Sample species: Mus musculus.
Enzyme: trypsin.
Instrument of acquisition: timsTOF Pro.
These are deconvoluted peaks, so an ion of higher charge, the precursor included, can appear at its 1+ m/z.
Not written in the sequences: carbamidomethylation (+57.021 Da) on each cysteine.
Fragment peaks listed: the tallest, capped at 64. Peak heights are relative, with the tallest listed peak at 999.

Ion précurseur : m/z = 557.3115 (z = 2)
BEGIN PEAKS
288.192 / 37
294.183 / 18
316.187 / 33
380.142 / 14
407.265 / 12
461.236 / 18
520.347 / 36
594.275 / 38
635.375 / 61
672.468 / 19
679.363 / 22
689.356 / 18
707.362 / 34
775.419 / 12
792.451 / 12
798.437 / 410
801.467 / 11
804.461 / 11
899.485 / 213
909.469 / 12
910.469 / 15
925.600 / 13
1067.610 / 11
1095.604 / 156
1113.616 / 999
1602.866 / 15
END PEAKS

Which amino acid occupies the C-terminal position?
K, that is, lysine.

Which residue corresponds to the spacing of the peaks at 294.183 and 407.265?
Here the gap is 113.082, a match for leucine or isoleucine (L/I) with its residue mass of 113.084.

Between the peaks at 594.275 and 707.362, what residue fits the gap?
The separation is 113.087, consistent with leucine or isoleucine (L/I) at residue mass 113.084.

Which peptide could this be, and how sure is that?
K(hib)TYDLLFK, probability 0.90

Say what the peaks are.
1113.616 = precursor; 798.437 = y6; 899.485 = y7; 635.375 = y5; 594.275 = b4; 288.192 = a2; 520.347 = y4; 707.362 = b5; 316.187 = b2; 679.363 = a5; 461.236 = b3-H2O; 689.356 = b5-H2O; 294.183 = y2; 380.142 = internal-TYD; 407.265 = y3

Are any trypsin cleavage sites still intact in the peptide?
No missed cleavages.

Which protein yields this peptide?
Ras-related protein Rab-10 (Rab10, P61027), residues 4 to 11.